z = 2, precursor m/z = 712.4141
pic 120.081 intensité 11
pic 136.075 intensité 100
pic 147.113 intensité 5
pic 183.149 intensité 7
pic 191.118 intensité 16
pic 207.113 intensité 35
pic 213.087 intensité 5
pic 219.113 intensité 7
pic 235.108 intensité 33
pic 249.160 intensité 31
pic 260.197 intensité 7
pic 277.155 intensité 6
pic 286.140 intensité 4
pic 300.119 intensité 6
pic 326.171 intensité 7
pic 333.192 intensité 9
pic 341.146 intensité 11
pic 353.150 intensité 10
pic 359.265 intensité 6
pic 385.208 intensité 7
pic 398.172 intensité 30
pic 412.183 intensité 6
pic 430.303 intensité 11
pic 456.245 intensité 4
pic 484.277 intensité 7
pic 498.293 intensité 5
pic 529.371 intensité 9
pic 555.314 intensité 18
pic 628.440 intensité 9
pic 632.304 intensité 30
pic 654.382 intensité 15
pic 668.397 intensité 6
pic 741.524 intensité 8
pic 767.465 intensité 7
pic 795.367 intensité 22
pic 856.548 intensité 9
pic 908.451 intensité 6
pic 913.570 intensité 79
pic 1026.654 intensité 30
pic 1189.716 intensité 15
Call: YAYIGDIVVAVIK - 99%
Elemental formula: C69H110N14O18
Error: +1.0 ppm
Cleavages seen: 11 of 12
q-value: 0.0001
Source protein: Large ribosomal subunit protein uL14c (rpl14, D5MAM6)
Residues: 32-44
Marked peaks: 136.08: Imm-Y; 913.57: y9; 207.11: a2; 235.11: b2; 249.16: int YI-CO; 398.17: b3; 1026.65: y10; 1189.72: y11; 430.30: y4; 628.44: y6; 529.37: y5; 856.55: y8; 741.52: y7; 385.21: int GDIV; 260.20: y2; 277.16: int YI; 359.27: y3; 147.11: y1; 286.14: int IGD

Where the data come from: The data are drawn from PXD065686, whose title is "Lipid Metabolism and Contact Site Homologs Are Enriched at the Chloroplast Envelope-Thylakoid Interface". Sampled organism(s): Lathyrus oleraceus. Recorded for this sample: material: chloroplast membrane fraction; extract: sucrose gradient membrane fraction, in-gel tryptic digest. Digestion was done with trypsin. Run on Orbitrap Eclipse.